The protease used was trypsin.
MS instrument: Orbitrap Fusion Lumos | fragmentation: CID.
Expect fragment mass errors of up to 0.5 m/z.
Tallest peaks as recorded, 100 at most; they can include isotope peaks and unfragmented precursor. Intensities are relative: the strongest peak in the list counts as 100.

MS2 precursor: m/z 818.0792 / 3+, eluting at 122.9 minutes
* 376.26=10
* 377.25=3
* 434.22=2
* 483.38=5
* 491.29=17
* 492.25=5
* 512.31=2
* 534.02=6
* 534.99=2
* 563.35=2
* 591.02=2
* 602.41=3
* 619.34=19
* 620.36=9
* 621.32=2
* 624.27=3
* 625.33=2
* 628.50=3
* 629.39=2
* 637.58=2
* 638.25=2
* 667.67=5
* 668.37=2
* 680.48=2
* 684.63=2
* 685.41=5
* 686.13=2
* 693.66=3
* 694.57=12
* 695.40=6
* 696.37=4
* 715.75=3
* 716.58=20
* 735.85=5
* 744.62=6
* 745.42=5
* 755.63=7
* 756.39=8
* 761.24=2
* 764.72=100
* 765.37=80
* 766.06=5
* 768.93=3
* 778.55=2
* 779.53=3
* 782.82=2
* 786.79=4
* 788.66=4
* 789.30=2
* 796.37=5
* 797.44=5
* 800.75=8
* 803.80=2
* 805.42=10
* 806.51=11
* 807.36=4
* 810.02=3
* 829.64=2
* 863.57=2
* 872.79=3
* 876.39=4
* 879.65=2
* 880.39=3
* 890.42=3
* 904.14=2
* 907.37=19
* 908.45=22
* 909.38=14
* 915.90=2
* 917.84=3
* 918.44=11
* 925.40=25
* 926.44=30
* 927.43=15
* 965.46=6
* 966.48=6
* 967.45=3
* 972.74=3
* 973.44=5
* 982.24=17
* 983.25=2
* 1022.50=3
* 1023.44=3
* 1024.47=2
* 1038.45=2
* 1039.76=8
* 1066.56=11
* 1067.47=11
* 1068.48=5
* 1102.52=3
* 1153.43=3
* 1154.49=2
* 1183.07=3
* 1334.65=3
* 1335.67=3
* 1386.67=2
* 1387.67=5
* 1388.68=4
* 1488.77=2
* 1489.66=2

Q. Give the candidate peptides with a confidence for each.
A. ELHMLATEPPPGITC(cam)WQDK(tmt)
ID confidence: high, 99%
Other possibilities: nothing close

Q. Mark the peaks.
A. 376.26 is y1, 377.25 is y1+i, 491.29 is y2, 492.25 is y2+i, 619.34 is y3, 620.36 is y3+i, 624.27 is b5, 764.72 is y11²⁺, 796.37 is b7, 805.42 is y4, 907.37 is b8-H2O, 908.45 is b16-H2O²⁺ or b8-NH3, 925.40 is b8, 965.46 is y5, 1022.50 is b9, 1066.56 is y6, 1386.67 is b13

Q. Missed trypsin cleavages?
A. No site was missed.

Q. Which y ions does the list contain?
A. y1, y2, y3, y4, y5, y6 and y11.

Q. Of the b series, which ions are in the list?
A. b5, b7, b8, b9 and b13.

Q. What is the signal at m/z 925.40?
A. Identity of m/z 925.40: b8 - the first 8 residues (ELHMLATE), charge 1+.